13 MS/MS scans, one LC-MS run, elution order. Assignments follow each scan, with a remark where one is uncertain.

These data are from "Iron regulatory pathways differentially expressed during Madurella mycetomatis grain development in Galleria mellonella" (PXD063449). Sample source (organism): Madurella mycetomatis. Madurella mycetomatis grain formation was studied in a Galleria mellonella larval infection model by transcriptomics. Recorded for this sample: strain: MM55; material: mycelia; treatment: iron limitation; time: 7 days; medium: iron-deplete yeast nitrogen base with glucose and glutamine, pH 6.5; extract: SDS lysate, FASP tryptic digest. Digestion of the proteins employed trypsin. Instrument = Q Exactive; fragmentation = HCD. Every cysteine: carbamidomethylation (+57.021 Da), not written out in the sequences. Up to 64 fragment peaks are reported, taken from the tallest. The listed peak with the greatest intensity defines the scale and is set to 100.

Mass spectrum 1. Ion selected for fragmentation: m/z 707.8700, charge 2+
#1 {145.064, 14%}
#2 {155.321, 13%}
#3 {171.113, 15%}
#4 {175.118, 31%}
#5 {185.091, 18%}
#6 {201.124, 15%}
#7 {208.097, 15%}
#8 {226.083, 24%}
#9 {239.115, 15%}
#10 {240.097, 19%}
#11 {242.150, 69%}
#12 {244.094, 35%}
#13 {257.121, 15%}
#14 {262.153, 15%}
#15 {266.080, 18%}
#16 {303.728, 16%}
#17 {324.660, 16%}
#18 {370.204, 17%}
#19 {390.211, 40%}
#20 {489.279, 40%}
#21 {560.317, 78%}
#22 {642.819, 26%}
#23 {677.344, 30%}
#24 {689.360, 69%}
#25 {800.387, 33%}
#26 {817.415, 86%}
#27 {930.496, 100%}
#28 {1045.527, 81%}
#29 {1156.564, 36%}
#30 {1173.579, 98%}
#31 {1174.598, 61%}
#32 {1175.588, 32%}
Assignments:
175.12: y(1)
262.15: y(2)
390.21: y(3)
489.28: y(4)
560.32: y(5)
689.36: y(6)
817.42: y(7)
930.50: y(8)
1045.53: y(9)
1173.58: y(10)
242.15: b(2)
370.20: b(3)
800.39: y(7)-17
1156.56: y(10)-17
642.82: y(11)-17^2
171.11: internal AV
244.09: internal QD
Rank 1: LQQDLQEAVQSR
Posterior probability: 99%
Modifications: none; Calculated monoisotopic mass: 1413.7212 Da; Mass error: +3.0 ppm; Protein's organism: Madurella mycetomatis; Measured neutral mass: 1413.725 Da

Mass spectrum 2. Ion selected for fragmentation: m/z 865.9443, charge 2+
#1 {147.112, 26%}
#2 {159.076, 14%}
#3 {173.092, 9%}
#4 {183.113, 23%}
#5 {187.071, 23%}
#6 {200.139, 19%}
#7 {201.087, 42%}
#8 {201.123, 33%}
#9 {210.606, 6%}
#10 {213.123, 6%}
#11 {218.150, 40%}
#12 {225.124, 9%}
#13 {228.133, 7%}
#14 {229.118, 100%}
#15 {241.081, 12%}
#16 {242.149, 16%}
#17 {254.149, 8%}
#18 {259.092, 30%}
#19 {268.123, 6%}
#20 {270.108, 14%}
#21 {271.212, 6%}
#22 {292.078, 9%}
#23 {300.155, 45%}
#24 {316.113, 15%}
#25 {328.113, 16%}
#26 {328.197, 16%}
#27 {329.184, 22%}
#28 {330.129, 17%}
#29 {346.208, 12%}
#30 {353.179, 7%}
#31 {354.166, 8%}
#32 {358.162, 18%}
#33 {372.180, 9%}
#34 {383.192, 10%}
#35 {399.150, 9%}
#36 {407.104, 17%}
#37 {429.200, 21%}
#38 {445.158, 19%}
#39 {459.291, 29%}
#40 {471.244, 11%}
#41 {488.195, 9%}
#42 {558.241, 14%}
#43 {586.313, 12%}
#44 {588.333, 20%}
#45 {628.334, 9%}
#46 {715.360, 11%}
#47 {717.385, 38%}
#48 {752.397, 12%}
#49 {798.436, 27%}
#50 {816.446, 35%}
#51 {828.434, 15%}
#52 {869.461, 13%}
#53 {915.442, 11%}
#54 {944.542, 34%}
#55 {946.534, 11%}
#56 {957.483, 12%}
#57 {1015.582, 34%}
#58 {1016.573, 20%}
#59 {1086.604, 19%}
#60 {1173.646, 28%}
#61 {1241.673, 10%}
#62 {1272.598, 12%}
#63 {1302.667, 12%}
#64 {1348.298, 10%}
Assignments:
147.11: y(1)
218.15: y(2)
346.21: y(3)
459.29: y(4)
588.33: y(5)
717.39: y(6)
816.45: y(7)
944.54: y(8)
1015.58: y(9)
1086.60: y(10)
1173.65: y(11)
229.12: b(2)
300.16: b(3)
429.20: b(4)
558.24: b(5)
915.44: b(9)
1272.60: b(12)
200.14: y(2)-18
328.20: y(3)-18
329.18: y(3)-17
798.44: y(7)-18
201.12: a(2)
159.08: internal SA
173.09: internal AE-28
187.07: internal DA
201.09: internal AE
241.08: internal EE-18
242.15: internal LQ
259.09: internal EE
316.11: internal DAE
330.13: internal AEE
358.16: internal VEE
445.16: internal DAEE
471.24: internal VEEL
Rank 1: LDAEESAAKVEELQAK
Posterior probability: 99%
Modifications: none; Calculated monoisotopic mass: 1729.8734 Da; Mass error: +0.4 ppm; Protein's organism: Madurella mycetomatis; Measured neutral mass: 1729.874 Da

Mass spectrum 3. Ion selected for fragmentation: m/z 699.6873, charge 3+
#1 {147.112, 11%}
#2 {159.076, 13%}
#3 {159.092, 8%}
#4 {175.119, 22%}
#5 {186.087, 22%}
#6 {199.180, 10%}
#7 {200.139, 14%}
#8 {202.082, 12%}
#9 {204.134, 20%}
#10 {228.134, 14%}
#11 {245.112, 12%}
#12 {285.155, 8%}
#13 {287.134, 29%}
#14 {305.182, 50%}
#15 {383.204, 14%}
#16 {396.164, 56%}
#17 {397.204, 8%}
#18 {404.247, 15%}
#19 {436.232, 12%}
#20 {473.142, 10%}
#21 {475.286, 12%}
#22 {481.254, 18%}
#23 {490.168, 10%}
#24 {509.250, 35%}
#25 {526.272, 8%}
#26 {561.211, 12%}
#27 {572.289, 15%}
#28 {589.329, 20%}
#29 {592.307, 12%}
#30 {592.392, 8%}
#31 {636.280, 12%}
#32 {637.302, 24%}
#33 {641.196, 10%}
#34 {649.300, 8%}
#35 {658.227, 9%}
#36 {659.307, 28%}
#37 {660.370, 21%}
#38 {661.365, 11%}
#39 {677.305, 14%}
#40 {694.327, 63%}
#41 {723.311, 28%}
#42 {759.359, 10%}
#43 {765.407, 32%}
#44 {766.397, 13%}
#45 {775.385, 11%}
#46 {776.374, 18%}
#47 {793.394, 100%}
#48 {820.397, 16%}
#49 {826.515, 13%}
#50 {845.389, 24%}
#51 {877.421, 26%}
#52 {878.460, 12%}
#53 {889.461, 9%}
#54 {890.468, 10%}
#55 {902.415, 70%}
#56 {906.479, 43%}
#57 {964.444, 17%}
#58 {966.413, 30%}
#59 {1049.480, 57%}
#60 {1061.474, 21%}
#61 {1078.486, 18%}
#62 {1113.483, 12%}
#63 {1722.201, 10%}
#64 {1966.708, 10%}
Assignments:
147.11: y(1)
204.13: y(2)
305.18: y(3)
404.25: y(4)
475.29: y(5)
589.33: y(6)
660.37: y(7)
820.40: y(8)
877.42: y(9)
964.44: y(10)
1078.49: y(11)
202.08: b(2)
396.16: b(4)
509.25: b(5)
637.30: b(6)
694.33: b(7)
793.39: b(8)
397.20: b(8)^2
906.48: b(9)
1061.47: y(11)-17
677.31: b(7)-17
775.39: b(8)-18
776.37: b(8)-17
889.46: b(9)-17
481.25: a(5)
159.08: internal TG
186.09: internal QG
200.14: internal IN-28
228.13: internal IN
285.16: internal QGV
436.23: internal HGIQ
Rank 1: SNHGIQGVIINSGCANAVTGK
Posterior probability: 99%
Modifications: only the fixed ones; Calculated monoisotopic mass: 2096.0433 Da; Mass error: -1.5 ppm; Protein's organism: Madurella mycetomatis; Measured neutral mass: 2096.040 Da

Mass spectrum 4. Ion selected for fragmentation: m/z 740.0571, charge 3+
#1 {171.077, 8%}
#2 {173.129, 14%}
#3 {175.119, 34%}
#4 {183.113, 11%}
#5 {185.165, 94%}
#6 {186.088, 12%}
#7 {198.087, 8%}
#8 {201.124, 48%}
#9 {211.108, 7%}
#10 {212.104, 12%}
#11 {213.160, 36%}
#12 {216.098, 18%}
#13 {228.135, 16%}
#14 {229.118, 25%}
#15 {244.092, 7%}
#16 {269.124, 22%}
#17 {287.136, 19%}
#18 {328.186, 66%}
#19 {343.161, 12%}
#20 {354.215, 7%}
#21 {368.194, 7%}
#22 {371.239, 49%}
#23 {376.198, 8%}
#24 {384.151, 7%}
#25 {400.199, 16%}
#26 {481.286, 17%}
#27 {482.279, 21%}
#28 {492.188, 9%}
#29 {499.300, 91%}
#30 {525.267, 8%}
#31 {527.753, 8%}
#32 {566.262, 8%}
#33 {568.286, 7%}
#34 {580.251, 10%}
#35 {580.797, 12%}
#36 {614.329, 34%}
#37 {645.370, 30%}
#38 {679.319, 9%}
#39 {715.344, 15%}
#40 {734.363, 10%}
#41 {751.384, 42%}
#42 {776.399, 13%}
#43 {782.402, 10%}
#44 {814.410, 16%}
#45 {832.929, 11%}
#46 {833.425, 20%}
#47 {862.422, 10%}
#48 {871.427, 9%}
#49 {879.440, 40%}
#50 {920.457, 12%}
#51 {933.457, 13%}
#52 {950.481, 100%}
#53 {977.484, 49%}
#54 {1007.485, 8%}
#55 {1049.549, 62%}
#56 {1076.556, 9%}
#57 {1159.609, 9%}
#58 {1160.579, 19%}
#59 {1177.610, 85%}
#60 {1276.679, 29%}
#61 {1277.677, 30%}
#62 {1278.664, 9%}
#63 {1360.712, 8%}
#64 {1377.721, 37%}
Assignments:
175.12: y(1)
371.24: y(3)
499.30: y(4)
614.33: y(5)
751.38: y(6)
376.20: y(6)^2
879.44: y(7)
950.48: y(8)
1049.55: y(9)
1177.61: y(10)
1276.68: y(11)
1377.72: y(12)
213.16: b(2)
328.19: b(3)
354.22: y(3)-17
481.29: y(4)-18
482.28: y(4)-17
734.36: y(6)-17
862.42: y(7)-17
933.46: y(8)-17
1159.61: y(10)-18
1160.58: y(10)-17
580.80: y(10)-17^2
1360.71: y(12)-17
185.17: a(2)
173.13: internal TV-28
183.11: internal TV-18
186.09: internal GQ
198.09: internal NT-18
201.12: internal TV
216.10: internal NT
228.14: internal LN
229.12: internal LD
244.09: internal DQ
269.12: internal TGQ-18
287.14: internal TGQ
343.16: internal DLN
1277.68: y(11) M+1
Rank 1: VLDLNTGQTVQVAQHDQPVR
Posterior probability: 99%
Modifications: none; Calculated monoisotopic mass: 2217.1502 Da; Mass error: -0.3 ppm; Protein's organism: Madurella mycetomatis; Measured neutral mass: 2217.149 Da
Likely interfering peptide: YVHVSEVGNCVGSGMGGTAALR (3+), giving b(3) 400.20, y(7) 645.37, b(6) 715.34, b(7) 814.41, y(9) 833.43, b(8) 871.43, y(10) 920.46, y(11) 977.48, y(12) 1076.56

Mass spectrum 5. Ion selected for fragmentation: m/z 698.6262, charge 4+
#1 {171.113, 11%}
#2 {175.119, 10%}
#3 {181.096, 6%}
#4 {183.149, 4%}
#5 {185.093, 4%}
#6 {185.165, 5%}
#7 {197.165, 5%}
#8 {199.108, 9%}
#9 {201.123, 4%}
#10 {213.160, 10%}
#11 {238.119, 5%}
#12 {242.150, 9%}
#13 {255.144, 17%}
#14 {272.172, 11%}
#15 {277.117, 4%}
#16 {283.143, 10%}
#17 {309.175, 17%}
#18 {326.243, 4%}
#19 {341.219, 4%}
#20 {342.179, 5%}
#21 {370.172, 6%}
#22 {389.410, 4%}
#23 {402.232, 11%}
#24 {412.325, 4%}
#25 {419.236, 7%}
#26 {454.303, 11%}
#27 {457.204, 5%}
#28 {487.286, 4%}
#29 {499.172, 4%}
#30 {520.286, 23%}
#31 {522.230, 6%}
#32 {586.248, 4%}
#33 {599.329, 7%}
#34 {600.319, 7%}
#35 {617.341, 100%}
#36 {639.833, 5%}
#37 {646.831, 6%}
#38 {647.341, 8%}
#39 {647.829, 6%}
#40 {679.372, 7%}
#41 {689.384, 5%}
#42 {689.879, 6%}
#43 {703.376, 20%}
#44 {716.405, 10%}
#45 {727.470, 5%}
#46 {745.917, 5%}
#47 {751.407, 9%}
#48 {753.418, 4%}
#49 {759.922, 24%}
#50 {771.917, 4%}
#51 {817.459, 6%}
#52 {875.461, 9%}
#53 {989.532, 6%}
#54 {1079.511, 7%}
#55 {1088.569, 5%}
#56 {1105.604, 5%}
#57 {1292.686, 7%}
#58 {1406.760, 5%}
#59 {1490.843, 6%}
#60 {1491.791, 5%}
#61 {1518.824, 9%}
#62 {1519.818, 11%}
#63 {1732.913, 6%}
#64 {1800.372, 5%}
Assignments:
175.12: y(1)
272.17: y(2)
419.24: y(3)
520.29: y(4)
617.34: y(5)
309.18: y(5)^2
716.41: y(6)
817.46: y(7)
646.83: b(11)^2
703.38: b(12)^2
1518.82: b(13)
759.92: b(13)^2
255.14: y(2)-17
599.33: y(5)-18
600.32: y(5)-17
402.23: b(7)-18^2
751.41: b(13)-17^2
1490.84: a(13)
171.11: internal PT-28
181.10: internal PT-18
185.17: internal VI-28
199.11: internal PT
201.12: internal TV
213.16: internal VI
370.17: internal PTGN
457.20: internal PTGNS
1519.82: b(13) M+1
Rank 1: KVVIHDEEGREIIPTGNSTVPTFPR
Posterior probability: 90%
Modifications: none; Calculated monoisotopic mass: 2790.4664 Da; Mass error: +3.3 ppm; Protein's organism: Madurella mycetomatis; Measured neutral mass: 2790.476 Da

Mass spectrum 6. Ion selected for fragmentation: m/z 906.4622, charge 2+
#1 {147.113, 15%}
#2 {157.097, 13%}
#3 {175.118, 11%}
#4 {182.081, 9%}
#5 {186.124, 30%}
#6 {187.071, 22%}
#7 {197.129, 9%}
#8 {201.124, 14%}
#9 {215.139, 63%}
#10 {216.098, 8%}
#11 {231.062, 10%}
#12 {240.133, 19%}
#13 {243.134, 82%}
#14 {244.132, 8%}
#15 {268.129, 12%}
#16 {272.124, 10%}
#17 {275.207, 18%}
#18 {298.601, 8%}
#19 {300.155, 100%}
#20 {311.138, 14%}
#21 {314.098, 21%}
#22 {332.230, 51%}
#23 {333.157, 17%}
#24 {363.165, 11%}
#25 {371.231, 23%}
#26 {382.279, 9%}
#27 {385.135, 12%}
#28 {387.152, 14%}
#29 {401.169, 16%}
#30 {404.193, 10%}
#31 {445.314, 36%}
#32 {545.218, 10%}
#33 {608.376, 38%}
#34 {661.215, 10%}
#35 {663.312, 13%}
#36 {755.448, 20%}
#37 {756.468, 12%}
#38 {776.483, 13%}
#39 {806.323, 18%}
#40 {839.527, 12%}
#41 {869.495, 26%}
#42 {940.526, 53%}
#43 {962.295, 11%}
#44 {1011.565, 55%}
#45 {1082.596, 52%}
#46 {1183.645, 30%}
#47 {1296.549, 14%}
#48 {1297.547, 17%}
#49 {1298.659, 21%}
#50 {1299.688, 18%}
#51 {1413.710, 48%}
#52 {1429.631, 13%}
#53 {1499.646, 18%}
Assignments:
147.11: y(1)
275.21: y(2)
332.23: y(3)
445.31: y(4)
608.38: y(5)
755.45: y(6)
869.50: y(7)
940.53: y(8)
1011.57: y(9)
1082.60: y(10)
1183.65: y(11)
1298.66: y(12)
1413.71: y(13)
243.13: b(2)
300.16: b(3)
215.14: a(2)
157.10: internal GV
186.12: internal GK
187.07: internal EG
231.06: internal DD
272.12: internal GVD
311.14: internal FY
333.16: internal ANF
387.15: internal GVDD
401.17: internal EGVD
404.19: internal AANF
Rank 1: IEGVDDTAAANFYLGKK
Posterior probability: 99%
Modifications: none; Calculated monoisotopic mass: 1810.9101 Da; Mass error: -0.2 ppm; Protein's organism: Madurella mycetomatis; Measured neutral mass: 1810.910 Da

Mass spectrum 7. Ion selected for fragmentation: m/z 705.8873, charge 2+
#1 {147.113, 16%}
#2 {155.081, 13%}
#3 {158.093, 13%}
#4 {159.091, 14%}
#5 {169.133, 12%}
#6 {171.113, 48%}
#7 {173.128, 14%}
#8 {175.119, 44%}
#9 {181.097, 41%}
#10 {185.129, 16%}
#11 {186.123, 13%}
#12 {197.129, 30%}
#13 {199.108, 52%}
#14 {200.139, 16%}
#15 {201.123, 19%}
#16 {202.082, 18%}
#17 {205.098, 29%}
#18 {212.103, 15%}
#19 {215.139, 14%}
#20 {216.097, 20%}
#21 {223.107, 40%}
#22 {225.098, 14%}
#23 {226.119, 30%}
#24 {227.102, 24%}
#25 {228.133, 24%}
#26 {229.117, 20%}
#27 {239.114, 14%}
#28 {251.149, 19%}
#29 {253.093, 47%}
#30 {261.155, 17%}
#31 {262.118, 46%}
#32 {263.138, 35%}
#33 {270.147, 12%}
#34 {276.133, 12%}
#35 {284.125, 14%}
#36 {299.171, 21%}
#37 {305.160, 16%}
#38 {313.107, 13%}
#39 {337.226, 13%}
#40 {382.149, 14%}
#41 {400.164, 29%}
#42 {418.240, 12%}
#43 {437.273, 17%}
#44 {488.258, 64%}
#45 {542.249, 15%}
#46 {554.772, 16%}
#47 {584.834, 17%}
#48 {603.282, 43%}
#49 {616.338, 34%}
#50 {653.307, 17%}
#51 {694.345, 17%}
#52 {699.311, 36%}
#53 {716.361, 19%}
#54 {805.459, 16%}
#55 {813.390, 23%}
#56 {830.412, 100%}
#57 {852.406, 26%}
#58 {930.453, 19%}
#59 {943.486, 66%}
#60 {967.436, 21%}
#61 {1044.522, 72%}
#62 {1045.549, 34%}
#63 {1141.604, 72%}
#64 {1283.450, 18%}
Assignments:
175.12: y(1)
488.26: y(4)
603.28: y(5)
716.36: y(6)
830.41: y(7)
943.49: y(8)
1141.60: y(10)
171.11: b(2)
158.09: y(1)-17
813.39: y(7)-17
Rank 1: LGVPTINLDQQGR
Posterior probability: 99%
Modifications: none; Calculated monoisotopic mass: 1409.7627 Da; Mass error: -1.9 ppm; Protein's organism: Madurella mycetomatis; Measured neutral mass: 1409.760 Da

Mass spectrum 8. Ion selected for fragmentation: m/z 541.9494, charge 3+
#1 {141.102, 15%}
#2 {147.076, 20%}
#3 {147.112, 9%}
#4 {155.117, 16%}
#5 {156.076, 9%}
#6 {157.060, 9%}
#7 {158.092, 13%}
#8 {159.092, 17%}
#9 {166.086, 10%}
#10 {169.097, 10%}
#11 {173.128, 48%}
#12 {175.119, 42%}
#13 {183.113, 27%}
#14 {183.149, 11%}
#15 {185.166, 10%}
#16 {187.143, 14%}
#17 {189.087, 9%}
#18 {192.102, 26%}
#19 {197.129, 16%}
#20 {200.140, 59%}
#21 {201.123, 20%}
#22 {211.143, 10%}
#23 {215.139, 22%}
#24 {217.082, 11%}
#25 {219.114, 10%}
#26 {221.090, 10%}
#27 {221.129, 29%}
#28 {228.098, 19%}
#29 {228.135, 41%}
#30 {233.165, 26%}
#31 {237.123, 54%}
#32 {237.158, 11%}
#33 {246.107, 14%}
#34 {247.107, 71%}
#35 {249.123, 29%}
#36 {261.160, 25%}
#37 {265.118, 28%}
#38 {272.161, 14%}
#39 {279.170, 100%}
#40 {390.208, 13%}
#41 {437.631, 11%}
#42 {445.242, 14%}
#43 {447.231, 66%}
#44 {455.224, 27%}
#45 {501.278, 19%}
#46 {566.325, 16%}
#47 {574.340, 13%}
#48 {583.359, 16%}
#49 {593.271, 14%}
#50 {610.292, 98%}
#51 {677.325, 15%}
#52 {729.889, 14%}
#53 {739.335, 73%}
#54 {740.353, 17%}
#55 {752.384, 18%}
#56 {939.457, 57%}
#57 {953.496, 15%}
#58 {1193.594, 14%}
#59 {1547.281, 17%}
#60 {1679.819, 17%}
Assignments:
175.12: y(1)
390.21: y(3)
447.23: y(4)
610.29: y(5)
739.34: y(6)
939.46: y(8)
228.14: b(2)
158.09: y(1)-17
593.27: y(5)-17
455.22: b(5)-18
200.14: a(2)
228.10: internal SSA-18
246.11: internal SSA
272.16: internal SAL
Rank 1: NLSSALVSIEYGSQR
Posterior probability: 99%
Modifications: none; Calculated monoisotopic mass: 1622.8264 Da; Mass error: -0.0 ppm; Protein's organism: Madurella mycetomatis; Measured neutral mass: 1622.826 Da

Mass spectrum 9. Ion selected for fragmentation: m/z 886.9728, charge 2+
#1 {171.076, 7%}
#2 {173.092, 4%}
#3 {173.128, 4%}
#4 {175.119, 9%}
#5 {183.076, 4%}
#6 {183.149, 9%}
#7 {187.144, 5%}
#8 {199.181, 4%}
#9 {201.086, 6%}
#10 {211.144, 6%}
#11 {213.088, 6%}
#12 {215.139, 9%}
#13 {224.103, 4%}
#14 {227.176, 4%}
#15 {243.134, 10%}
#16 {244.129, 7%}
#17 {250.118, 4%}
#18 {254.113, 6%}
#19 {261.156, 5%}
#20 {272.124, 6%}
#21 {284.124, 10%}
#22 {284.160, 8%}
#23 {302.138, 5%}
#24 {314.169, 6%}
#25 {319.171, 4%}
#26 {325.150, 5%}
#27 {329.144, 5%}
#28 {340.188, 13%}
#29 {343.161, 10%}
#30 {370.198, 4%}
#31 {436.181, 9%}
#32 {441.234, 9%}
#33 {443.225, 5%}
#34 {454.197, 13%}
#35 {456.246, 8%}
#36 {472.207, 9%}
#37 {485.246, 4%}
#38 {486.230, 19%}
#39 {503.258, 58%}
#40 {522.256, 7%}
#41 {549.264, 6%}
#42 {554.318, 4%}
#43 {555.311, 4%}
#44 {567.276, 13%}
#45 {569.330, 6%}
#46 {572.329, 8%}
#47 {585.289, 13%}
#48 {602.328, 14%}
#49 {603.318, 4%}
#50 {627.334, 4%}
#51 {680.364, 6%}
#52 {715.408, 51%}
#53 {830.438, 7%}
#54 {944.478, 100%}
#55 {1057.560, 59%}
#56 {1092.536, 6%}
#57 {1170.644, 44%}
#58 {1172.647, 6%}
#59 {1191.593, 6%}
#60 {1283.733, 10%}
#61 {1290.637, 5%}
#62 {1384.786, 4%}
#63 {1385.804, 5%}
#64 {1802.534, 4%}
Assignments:
175.12: y(1)
319.17: y(3)
503.26: y(5)
602.33: y(6)
715.41: y(7)
830.44: y(8)
944.48: y(10)
1057.56: y(11)
1170.64: y(12)
1283.73: y(13)
1384.79: y(14)
201.09: b(2)
302.14: b(3)
485.25: y(5)-18
486.23: y(5)-17
183.08: b(2)-18
284.12: b(3)-18
472.21: b(5)-18
585.29: b(6)-18
173.09: a(2)
187.14: internal TL-28
199.18: internal LL-28
215.14: internal TL
227.18: internal LL
284.16: internal VPS
329.14: internal PSGS
343.16: internal LGGD
Rank 1: EATSTLLLGGDIVPSGSR
Posterior probability: 99%
Modifications: none; Calculated monoisotopic mass: 1771.9316 Da; Mass error: -0.3 ppm; Protein's organism: Madurella mycetomatis; Measured neutral mass: 1771.931 Da

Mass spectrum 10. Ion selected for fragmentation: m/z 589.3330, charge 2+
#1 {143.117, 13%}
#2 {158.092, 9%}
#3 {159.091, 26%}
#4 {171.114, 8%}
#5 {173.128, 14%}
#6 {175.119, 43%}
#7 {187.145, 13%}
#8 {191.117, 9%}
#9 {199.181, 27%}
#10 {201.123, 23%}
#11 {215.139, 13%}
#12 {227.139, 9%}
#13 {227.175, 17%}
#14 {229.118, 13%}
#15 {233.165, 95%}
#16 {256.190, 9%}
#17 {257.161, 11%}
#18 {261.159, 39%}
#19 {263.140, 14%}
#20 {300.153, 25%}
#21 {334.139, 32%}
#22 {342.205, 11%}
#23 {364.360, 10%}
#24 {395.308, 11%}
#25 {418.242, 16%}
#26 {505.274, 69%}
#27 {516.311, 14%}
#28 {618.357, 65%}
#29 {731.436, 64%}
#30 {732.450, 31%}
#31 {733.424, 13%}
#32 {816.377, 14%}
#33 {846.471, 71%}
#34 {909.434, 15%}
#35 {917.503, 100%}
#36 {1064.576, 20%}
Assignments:
175.12: y(1)
418.24: y(4)
505.27: y(5)
618.36: y(6)
731.44: y(7)
846.47: y(8)
917.50: y(9)
1064.58: y(10)
261.16: b(2)
158.09: y(1)-17
257.16: y(2)-17
233.17: a(2)
173.13: internal LS-28
199.18: internal LL-28
201.12: internal LS
227.18: internal LL
229.12: internal DL
300.15: internal ADL
334.14: internal FAD
342.21: internal DLL
Rank 1: LFADLLSGSVR
Posterior probability: 99%
Modifications: none; Calculated monoisotopic mass: 1176.6503 Da; Mass error: +1.0 ppm; Protein's organism: Madurella mycetomatis; Measured neutral mass: 1176.651 Da

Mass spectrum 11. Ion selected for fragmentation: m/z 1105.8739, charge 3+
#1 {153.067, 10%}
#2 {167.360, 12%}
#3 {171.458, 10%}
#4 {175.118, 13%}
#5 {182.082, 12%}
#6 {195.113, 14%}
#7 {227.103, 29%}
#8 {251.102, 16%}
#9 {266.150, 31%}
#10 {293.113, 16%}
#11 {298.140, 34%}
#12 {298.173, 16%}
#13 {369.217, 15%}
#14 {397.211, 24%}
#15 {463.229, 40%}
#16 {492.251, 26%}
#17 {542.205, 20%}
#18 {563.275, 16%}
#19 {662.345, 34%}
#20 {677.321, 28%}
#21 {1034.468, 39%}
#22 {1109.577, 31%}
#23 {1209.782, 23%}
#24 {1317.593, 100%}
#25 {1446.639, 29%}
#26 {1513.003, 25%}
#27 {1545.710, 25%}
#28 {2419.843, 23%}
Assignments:
175.12: y(1)
463.23: y(4)
677.32: y(6)
1034.47: y(9)
1317.59: y(12)
1446.64: y(13)
1545.71: y(14)
1109.58: b(10)
195.11: internal PP
227.10: internal PE
266.15: internal PAP
298.14: internal APE
397.21: internal PEAV
Rank 1: CLPAPEITNIPPAPEAVVEPADLEDVDNSSR
Posterior probability: 90%
Modifications: only the fixed ones; Calculated monoisotopic mass: 3314.5977 Da; Mass error: +0.7 ppm; Protein's organism: Madurella mycetomatis; Measured neutral mass: 3314.600 Da

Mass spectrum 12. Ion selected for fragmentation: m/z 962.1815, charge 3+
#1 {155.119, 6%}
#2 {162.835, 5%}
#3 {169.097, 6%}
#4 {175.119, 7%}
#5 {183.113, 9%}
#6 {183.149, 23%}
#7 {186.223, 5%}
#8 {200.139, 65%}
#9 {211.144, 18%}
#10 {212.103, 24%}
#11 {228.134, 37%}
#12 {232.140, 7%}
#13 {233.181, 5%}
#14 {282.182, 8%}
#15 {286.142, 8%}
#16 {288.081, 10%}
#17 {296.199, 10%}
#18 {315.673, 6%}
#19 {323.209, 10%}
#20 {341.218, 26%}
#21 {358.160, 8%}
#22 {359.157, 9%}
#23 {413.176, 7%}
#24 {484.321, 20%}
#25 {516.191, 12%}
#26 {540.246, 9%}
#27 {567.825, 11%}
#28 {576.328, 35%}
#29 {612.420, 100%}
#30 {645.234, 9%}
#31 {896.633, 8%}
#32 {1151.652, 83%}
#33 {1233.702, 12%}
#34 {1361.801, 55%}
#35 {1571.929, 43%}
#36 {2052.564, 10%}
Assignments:
612.42: y(5)
1151.65: y(10)
576.33: y(10)^2
1361.80: y(12)
1571.93: y(14)
228.13: b(2)
341.22: b(3)
323.21: b(3)-18
200.14: a(2)
169.10: internal AP
183.15: internal PI-28
211.14: internal PI
212.10: internal PN
282.18: internal API
286.14: internal DLG
288.08: internal GDD
358.16: internal LED
Rank 1: NLLEDLGDDVASAPIPIPNVNDPVLRK
Posterior probability: 60%
Measured neutral mass: 2883.523 Da

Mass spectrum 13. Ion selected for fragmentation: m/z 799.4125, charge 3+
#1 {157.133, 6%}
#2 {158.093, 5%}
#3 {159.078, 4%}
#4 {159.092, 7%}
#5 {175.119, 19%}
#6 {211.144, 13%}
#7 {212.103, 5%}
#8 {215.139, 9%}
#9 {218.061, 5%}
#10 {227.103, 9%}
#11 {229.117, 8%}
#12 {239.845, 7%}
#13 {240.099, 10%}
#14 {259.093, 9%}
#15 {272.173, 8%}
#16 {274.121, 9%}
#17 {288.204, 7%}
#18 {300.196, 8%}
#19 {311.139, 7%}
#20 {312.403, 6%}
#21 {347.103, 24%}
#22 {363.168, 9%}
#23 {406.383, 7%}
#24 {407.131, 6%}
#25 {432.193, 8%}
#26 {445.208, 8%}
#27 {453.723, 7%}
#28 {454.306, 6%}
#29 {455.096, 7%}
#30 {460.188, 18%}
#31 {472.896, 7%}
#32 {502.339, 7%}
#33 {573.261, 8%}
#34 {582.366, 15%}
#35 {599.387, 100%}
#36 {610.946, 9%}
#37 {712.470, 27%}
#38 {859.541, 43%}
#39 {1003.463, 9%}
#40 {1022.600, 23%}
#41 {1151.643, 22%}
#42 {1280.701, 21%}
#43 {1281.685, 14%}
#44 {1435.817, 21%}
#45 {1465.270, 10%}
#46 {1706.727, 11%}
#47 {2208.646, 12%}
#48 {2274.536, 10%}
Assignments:
175.12: y(1)
288.20: y(2)
502.34: y(4)
599.39: y(5)
300.20: y(5)^2
712.47: y(6)
859.54: y(7)
1022.60: y(8)
1151.64: y(9)
1280.70: y(10)
274.12: b(2)
460.19: b(4)
573.26: b(5)
158.09: y(1)-17
582.37: y(5)-17
432.19: a(4)
211.14: internal IP
215.14: internal LT
218.06: internal CG
229.12: internal VE
259.09: internal EE
311.14: internal YF
347.10: internal CGE
Rank 1: ICGELSTQQVEEYFIPLTIR
Posterior probability: 99%
Modifications: only the fixed ones; Calculated monoisotopic mass: 2395.2093 Da; Mass error: +2.6 ppm; Protein's organism: Madurella mycetomatis; Measured neutral mass: 2395.216 Da